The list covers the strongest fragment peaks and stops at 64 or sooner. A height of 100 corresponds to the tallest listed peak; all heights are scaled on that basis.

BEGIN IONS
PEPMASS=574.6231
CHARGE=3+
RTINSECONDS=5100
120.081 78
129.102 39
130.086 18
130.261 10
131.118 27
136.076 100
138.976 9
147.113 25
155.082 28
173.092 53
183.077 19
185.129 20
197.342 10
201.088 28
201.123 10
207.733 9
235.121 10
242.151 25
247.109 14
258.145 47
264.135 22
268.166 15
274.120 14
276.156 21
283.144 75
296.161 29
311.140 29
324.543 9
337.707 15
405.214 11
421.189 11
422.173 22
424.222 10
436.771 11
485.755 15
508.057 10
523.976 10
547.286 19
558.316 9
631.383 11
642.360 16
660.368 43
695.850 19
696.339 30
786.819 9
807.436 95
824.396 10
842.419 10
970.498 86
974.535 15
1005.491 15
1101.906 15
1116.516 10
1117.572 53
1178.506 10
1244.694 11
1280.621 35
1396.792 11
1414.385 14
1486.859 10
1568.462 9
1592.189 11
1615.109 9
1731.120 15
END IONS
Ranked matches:
1. EALQYFYFLRDEK [0.99]
Modified residues: none
Calculated monoisotopic mass: 1720.8461 Da
Precursor mass error: +0.8 ppm
Protein's organism: Homo sapiens
Measured neutral mass: 1720.847 Da
What each peak is: {"136.076": "imm(Y)", "807.436": "y6", "970.498": "y7", "120.081": "imm(F)", "283.144": "internal YF-CO", "1117.572": "y8", "173.092": "a2", "258.145": "y2-H2O", "660.368": "y5", "129.102": "y1-H2O", "1280.621": "y9", "696.339": "y10-NH3²⁺", "296.161": "b3-H2O", "311.140": "internal YF", "201.088": "b2", "242.151": "internal LQ", "147.113": "y1", "276.156": "y2", "185.129": "internal AL", "695.850": "y10-H2O²⁺", "183.077": "b2-H2O", "547.286": "y4", "130.086": "y1-NH3", "642.360": "y5-H2O", "485.755": "y7²⁺", "405.214": "internal LQY", "424.222": "b4-H2O"}

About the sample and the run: The sample comes from Homo sapiens. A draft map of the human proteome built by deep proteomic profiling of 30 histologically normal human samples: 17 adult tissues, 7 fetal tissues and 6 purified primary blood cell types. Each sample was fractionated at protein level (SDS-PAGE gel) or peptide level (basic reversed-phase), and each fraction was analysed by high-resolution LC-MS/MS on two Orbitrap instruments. Recorded for this sample: clinical group: histologically normal; time: fetal; material: heart; extract: basic reversed-phase peptide fractionation; method: basic reversed-phase fractionation, LTQ Orbitrap Elite; fraction: 20. Cleaved with trypsin. Fragmentation type: HCD.